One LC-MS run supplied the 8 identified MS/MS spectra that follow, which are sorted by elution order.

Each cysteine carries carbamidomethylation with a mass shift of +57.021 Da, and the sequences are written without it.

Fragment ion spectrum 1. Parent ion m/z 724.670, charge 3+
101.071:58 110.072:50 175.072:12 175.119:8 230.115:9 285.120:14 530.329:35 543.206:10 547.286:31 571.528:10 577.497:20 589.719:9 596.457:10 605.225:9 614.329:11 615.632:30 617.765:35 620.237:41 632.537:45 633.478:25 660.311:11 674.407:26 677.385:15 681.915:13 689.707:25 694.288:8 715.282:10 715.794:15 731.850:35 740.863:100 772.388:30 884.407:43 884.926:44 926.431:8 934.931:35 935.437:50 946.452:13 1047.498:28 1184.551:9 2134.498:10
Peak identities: 175.119 is y1 +R; 547.286 is y5; 772.388 is y7 +PQ; 946.452 is y9 +SS; 1047.498 is y10 +T; 1184.551 is y11 +H; 740.863 is y15++; 884.407 is y18++ +GTE; 934.931 is y19++ +T; 175.072 is b2 +SS; 731.850 is y15-H2O++; 926.431 is y19-NH3++; 285.120 is b3-H2O; 101.071 is Q immonium; 110.072 is H immonium; 935.437 is y19++ iso1
Candidates, best first:
1. SSQTGTEPGAAHTSSPQPSTSR picked at isotope +1 (prob. 0.90)

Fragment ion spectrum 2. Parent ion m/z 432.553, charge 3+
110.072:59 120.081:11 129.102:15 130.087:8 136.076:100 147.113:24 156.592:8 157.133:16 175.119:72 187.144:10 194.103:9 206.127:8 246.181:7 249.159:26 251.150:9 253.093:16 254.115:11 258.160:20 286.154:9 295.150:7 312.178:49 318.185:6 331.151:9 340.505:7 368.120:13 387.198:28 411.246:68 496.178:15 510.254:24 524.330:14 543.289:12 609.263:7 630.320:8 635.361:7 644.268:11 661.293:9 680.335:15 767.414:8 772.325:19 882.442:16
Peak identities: 175.119 is y1 +R; 312.178 is y2 +H; 156.592 is y2++; 411.246 is y3 +V; 206.127 is y3++; 524.330 is y4 +I; 767.414 is y6 +N(deam)Q; 882.442 is y7 +D; 510.254 is y8++ +H; 340.505 is y8+++; 644.268 is b5; 772.325 is b6 +Q; 295.150 is y2-NH3; 635.361 is y5-NH3; 318.185 is y5-NH3++; 249.159 is a2; 251.150 is internal LH; 253.093 is internal HD; 368.120 is internal HDN(deam); 496.178 is internal HDN(deam)Q; 110.072 is H immonium; 136.076 is Y immonium
Candidates, best first:
1. YLHDN(deam)QIVHR (prob. 0.95)

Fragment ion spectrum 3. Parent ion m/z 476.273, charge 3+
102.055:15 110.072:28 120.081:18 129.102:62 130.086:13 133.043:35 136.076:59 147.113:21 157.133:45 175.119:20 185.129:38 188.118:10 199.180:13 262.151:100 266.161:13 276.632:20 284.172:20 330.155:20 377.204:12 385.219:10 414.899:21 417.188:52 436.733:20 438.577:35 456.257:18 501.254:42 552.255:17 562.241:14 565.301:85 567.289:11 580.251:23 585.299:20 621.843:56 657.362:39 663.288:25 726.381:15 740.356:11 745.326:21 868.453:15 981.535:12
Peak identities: 175.119 is y1 +R; 262.151 is y2 +S; 436.733 is y7++; 501.254 is y8++ +E; 565.301 is y9++ +K; 377.204 is y9+++; 621.843 is y10++ +I; 414.899 is y10+++; 657.362 is y11++ +A; 438.577 is y11+++; 185.129 is b2 +IA; 157.133 is a2; 102.055 is E immonium
Candidates, best first:
1. IAIKEIPERDSR (prob. 0.99)

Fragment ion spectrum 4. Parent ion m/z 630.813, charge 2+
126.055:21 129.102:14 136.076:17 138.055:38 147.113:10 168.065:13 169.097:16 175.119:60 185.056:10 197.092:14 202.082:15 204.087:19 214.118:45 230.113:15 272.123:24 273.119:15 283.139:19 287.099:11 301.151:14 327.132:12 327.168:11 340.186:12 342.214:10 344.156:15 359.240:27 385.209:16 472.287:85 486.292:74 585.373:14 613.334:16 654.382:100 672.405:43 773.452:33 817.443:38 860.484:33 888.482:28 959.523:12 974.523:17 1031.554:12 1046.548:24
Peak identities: 175.119 is y1 +R; 472.287 is y4 +PLS; 585.373 is y5 +L; 672.405 is y6 +S; 773.452 is y7 +T; 860.484 is y8 +S; 974.523 is y9 +N; 1031.554 is y10 +G; 287.099 is b3 +NN(deam)G; 202.082 is a2
Candidates, best first:
1. NN(deam)GNSTSLPLSR (prob. 0.90)
2. N(deam)NGNSTSLPLSR (prob. 0.10)
The site of the modification is ambiguous.

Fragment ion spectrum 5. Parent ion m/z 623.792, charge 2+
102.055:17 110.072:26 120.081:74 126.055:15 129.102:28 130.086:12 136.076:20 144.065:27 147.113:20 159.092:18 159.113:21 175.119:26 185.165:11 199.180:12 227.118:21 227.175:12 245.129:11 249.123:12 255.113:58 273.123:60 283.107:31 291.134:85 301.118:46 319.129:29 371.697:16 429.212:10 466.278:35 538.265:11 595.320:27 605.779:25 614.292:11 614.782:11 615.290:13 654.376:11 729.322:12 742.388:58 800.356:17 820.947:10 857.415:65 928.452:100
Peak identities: 147.113 is y1 +K; 466.278 is y3 +YR; 595.320 is y4 +E; 742.388 is y5 +F; 371.697 is y5++; 857.415 is y6 +D; 429.212 is y6++; 928.452 is y7 +A; 538.265 is y8++ +F; 319.129 is b2 +(ac)-EF; 129.102 is y1-H2O; 130.086 is y1-NH3; 301.118 is b2-H2O; 144.065 is a1; 291.134 is a2; 614.782 is precursor-H2O++; 102.055 is E immonium; 120.081 is F immonium; 136.076 is Y immonium
Candidates, best first:
1. (ac)-EFADFEYRK (prob. 0.99)

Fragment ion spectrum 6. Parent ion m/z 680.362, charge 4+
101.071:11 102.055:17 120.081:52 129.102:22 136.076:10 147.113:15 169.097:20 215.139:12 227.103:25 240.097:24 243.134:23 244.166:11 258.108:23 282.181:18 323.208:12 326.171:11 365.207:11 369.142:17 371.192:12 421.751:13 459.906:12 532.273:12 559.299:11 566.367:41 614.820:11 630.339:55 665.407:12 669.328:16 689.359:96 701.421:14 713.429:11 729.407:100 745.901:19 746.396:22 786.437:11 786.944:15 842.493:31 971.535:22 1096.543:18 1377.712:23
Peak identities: 147.113 is y1 +K; 532.273 is y4 +QEQ; 669.328 is y5 +H; 1096.543 is y9; 1377.712 is y12 +PAL; 689.359 is y12++; 459.906 is y12+++; 745.901 is y13++ +L; 559.299 is b5; 630.339 is b6 +A; 729.407 is b7 +V; 365.207 is b7++; 842.493 is b8 +L; 421.751 is b8++; 971.535 is b9 +E; 614.820 is b11++ +QE; 129.102 is y1-H2O; 665.407 is b7-CH4SO; 746.396 is b14-H2O++; 169.097 is internal PA; 215.139 is internal LE-CO; 240.097 is internal EQ-H2O; 243.134 is internal LE; 258.108 is internal EQ; 282.181 is internal LPA; 371.192 is internal LEQ; 101.071 is Q immonium; 102.055 is E immonium
Candidates, best first:
1. RAM(ox)LAAVLEQELPALAENLHQEQK (prob. 0.90)

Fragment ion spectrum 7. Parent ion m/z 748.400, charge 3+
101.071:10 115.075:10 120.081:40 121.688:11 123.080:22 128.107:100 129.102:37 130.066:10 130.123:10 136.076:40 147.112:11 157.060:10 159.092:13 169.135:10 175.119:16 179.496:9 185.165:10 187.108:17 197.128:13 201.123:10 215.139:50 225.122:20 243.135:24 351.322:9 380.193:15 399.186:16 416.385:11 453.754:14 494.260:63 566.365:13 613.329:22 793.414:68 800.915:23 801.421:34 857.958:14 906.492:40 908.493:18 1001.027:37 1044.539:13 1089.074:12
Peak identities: 147.112 is y1 +K; 494.260 is y4 +PYS; 793.414 is y7 +GNK; 906.492 is y8 +L; 453.754 is y8++; 800.915 is y14++; 1001.027 is y18++; 1044.539 is y19++ +S; 243.135 is b2 +(ac)-LS; 129.102 is y1-H2O; 225.122 is b2-H2O; 399.186 is b4-H2O; 128.107 is a1; 215.139 is a2; 201.123 is internal SI; 380.193 is internal IHE; 136.076 is Y immonium; 801.421 is y14++ iso1
Candidates, best first:
1. (ac)-LSSSIIHEIDSILGNKPYSK (prob. 0.90)

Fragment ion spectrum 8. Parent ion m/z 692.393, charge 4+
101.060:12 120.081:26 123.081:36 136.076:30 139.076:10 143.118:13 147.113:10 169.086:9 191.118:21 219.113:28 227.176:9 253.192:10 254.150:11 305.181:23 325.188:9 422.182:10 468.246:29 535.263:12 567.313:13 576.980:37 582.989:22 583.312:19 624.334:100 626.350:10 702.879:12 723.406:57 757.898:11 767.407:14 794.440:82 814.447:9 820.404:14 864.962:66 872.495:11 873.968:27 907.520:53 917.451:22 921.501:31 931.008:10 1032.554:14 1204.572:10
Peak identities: 147.113 is y1 +K; 305.181 is y3 +SA; 468.246 is y4 +Y; 567.313 is y5 +V; 624.334 is y6 +G; 723.406 is y7 +V; 794.440 is y8 +A; 907.520 is y9 +L; 219.113 is b2 +AF; 1032.554 is b9; 702.879 is b13++; 873.968 is b17++; 582.989 is b17+++; 757.898 is b15-H2O++; 814.447 is b16-H2O++; 864.962 is b17-H2O++; 921.501 is b18-H2O++; 191.118 is a2; 227.176 is internal LL; 120.081 is F immonium; 136.076 is Y immonium
Candidates, best first:
1. AFVTDRDKVTATVAGLTLLAVGVYSAK (prob. 0.90)

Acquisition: The sample comes from Homo sapiens. Digestion: trypsin. Which fragmentation method? HCD.